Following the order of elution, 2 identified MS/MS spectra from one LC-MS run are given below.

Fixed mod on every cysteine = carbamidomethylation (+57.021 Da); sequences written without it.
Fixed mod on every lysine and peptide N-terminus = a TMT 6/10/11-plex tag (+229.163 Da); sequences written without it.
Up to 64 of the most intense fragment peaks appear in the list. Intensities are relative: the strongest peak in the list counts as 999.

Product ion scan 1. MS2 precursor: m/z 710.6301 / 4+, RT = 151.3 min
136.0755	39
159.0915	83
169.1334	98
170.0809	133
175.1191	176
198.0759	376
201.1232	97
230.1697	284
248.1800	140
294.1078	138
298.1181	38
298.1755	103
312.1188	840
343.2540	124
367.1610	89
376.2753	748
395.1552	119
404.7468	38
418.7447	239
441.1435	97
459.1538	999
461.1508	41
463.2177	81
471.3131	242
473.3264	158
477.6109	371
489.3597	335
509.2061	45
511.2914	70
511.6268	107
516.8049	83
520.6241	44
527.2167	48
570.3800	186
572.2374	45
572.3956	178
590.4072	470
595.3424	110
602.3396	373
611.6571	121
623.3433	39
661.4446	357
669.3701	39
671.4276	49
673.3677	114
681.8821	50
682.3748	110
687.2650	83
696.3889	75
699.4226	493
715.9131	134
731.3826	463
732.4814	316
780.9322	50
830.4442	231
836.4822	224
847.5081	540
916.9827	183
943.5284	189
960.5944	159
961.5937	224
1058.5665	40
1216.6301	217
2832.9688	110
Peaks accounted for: y1 +R 175.1191; y4 +WQL 602.3396; y5 +E 731.3826; y6 +V 830.4442; y7 +L 943.5284; y8 +D 1058.5665; y10 +GT 1216.6301; b1 +L 343.2540; b2 +Q 471.3131; b3 +V 570.3800; b4 +E 699.4226; b5 +H 836.4822; b5 2+ 418.7447; b7 2+ +PV 516.8049; a4 671.4276; int. PVT 298.1755; Imm-W 159.0915; tag ion 230.1697
Possible peptides:
#1 LQVEHPVTEM(ox)ITGTDLVEWQLR 0.99
Explained intensity: 30%; Protein match: Methylcrotonoyl-CoA carboxylase subunit alpha, mitochondrial (MCCC1, Q96RQ3); Residues whose order the peaks leave open: P6-V7, T8-T12, G13-T14, W19-L21

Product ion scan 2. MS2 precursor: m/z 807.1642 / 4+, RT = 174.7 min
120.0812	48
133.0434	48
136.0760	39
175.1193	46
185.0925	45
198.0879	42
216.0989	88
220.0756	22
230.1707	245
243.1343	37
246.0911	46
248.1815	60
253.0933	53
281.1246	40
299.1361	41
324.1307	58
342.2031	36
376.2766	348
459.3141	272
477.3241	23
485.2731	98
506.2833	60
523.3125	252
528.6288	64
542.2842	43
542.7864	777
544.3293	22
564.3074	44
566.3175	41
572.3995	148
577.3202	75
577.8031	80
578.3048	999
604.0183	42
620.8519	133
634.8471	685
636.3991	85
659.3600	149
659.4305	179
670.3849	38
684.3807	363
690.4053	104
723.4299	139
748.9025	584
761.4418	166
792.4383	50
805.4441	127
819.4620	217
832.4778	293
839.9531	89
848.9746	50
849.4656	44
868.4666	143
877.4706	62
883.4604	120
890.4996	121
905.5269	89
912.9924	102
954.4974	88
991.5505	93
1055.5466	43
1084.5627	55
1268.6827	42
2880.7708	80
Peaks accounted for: y1 +K 376.2766; y2 +M(ox) 523.3125; y3 +L 636.3991; y4 +S 723.4299; y5 +C 883.4604; y6 +A 954.4974; y7 +T 1055.5466; b2 +FE 506.2833; b3 +A 577.3202; b4 +L 690.4053; b5 +A 761.4418; b6 +A 832.4778; b7 2+ +H 485.2731; b8 +D 1084.5627; b8 2+ 542.7864; b9 2+ +A 578.3048; b10 +L 1268.6827; b10 2+ 634.8471; b11 2+ +V 684.3807; b12 2+ +E 748.9025; b13 2+ +L 805.4441; b15 2+ +SG 877.4706; b16 2+ +A 912.9924; y2-CH4SO 459.3141; y3-CH4SO 572.3995; y4-CH4SO 659.4305; y5-CH4SO 819.4620; y6-CH4SO 890.4996; y7-CH4SO 991.5505; b14-H2O 2+ 839.9531; b15-H2O 2+ 868.4666; int. NT-H2O 198.0879; int. NT 216.0989; int. EL 243.1343; int. MN 246.0911; int. HD 253.0933; int. AHD 324.1307; int. LVE 342.2031; Imm-F 120.0812; Imm-C(cam) 133.0434; tag ion 230.1707
Possible peptides:
#1 FEALAAHDALVELSGAMNTTACSLM(ox)K 0.99
Explained intensity: 86%; Protein match: Fumarate hydratase, mitochondrial (FH, P07954); Residues whose order the peaks leave open: F1-E2, S14-G15, M17-T19

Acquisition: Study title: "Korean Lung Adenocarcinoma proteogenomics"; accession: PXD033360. Biological source: Homo sapiens. Sample conditions: material: lung tissue; clinical group: never-smoker lung adenocarcinoma without EGFR or ALK alteration; extract: tryptic peptides, high-pH reversed-phase fraction, global proteome; fraction: 16. The digest was prepared with trypsin. The mass spectrometer used was Q Exactive, with HCD as the fragmentation method.